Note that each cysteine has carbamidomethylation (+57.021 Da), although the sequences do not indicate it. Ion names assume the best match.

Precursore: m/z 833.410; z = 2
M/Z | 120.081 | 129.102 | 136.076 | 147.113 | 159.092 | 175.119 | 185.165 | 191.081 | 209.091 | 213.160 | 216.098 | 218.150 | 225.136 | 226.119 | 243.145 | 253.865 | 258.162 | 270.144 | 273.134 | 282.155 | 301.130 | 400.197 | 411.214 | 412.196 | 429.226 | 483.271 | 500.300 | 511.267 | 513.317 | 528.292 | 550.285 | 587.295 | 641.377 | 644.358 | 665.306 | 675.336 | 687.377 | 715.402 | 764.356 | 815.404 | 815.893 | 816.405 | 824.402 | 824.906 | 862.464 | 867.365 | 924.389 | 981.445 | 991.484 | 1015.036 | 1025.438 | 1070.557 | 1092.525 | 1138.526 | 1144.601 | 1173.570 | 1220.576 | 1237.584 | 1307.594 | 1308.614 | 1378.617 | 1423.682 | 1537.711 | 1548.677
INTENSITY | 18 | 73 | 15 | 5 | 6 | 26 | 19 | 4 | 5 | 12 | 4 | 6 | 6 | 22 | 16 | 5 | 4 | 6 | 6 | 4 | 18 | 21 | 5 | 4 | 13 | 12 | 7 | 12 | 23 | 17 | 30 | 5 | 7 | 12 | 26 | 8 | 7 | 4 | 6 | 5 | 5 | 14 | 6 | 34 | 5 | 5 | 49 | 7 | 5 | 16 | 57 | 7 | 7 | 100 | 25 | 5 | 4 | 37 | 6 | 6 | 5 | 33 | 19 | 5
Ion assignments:
* 159.092 = imm(W)
* 175.119 = y1
* 185.165 = int. VL-CO
* 213.160 = int. VL
* 225.136 = b2-H2O
* 226.119 = b2-NH3
* 243.145 = b2
* 273.134 = int. NW-CO
* 301.130 = int. NW
* 400.197 = int. NWV
* 411.214 = b3-H2O
* 412.196 = b3-NH3
* 429.226 = b3
* 500.300 = a4
* 511.267 = b4-NH3
* 528.292 = b4
* 550.285 = y4
* 641.377 = b5
* 665.306 = y5
* 824.402 = parent-H2O 2+
* 867.365 = y7
* 924.389 = y8
* 1025.438 = y9
* 1138.526 = y10
* 1220.576 = y11-NH3
* 1237.584 = y11
* 1378.617 = b12
* 1423.682 = y12
* 1537.711 = y13
ID: KNWVLTGSDDMMLR
Conf.: 99%
Mods: none
Chemical formula: C71H116N20O22S2
Share of listed intensity explained: 61%
Cleavages seen: 11 of 13
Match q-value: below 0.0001
Protein's organism: Nematostella vectensis
Residues the ladder does not order: S8-D9

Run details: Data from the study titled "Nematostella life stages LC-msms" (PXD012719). Sample: Nematostella vectensis. The peptides come from proteins digested with trypsin. Acquisition details: instrument Q Exactive, fragmentation HCD.